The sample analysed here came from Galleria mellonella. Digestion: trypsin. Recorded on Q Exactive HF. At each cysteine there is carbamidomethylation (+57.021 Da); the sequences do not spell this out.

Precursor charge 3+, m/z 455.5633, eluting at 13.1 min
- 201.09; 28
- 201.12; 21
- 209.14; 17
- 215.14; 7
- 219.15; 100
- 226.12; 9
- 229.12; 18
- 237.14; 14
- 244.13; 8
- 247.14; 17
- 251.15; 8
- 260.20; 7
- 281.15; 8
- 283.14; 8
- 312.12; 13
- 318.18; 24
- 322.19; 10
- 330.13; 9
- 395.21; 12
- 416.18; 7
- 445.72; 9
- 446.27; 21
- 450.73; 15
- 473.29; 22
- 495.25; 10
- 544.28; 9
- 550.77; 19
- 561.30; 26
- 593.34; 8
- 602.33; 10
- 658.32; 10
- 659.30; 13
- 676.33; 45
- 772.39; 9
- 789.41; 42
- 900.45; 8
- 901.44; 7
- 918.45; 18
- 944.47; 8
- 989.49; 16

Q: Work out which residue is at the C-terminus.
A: K = lysine.

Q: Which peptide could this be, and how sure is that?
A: FVEAELDDKGNK
Est. probability: 0.99

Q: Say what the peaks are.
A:
internal EA	201.09
internal VE-CO	201.12
a2	219.15
internal VE	229.12
y2-NH3	244.13
b2	247.14
y5++	281.15
internal EAE-H2O	312.12
y3	318.18
internal EAE	330.13
y7++	395.21
internal DDKG	416.18
y4	446.27
y8-H2O++	450.73
y9++	495.25
y10-H2O++	550.77
y5	561.30
y6-H2O	658.32
y6-NH3	659.30
y6	676.33
y7-NH3	772.39
y7	789.41
y8-H2O	900.45
y8-NH3	901.44
y8	918.45
y9	989.49

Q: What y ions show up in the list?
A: y3, y4, y5, y6, y7, y8 and y9.

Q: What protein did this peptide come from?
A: Uncharacterized protein LOC128200033 isoform X1 (LOC128200033, A0ABM3MA47), residues 103 to 114; the same sequence is also encoded elsewhere (other genes: 5).